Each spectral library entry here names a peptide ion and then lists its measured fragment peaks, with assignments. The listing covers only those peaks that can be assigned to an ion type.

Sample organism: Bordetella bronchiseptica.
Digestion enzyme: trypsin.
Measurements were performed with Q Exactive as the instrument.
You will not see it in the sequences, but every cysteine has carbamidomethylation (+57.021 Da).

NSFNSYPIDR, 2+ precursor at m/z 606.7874
120.081	82	F immonium
136.076	37	Y immonium
158.093	16	y1-NH3
174.087	23	a2
175.119	100	y1
202.083	31	b2
331.141	14	b3-H2O
349.151	17	b3
500.284	51	y4
663.356	24	y5
750.381	33	y6
847.400	12	y7-NH3
864.417	37	y7
1011.488	18	y8
Probability correct: 99%

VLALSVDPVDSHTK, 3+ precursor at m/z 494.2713
110.072	72	H immonium
129.102	33	y1-H2O
130.086	12	y1-NH3
185.165	100	a2
213.159	50	b2
254.150	20	int(ALS-H2O)
272.159	13	int(ALS)
284.197	26	b3
302.133	16	int(SVD)
385.217	13	y3
392.202	19	y7^2+
472.251	15	y4
587.275	24	y5
765.385	13	y7-H2O
783.399	43	y7
898.423	16	y8
Probability correct: 99%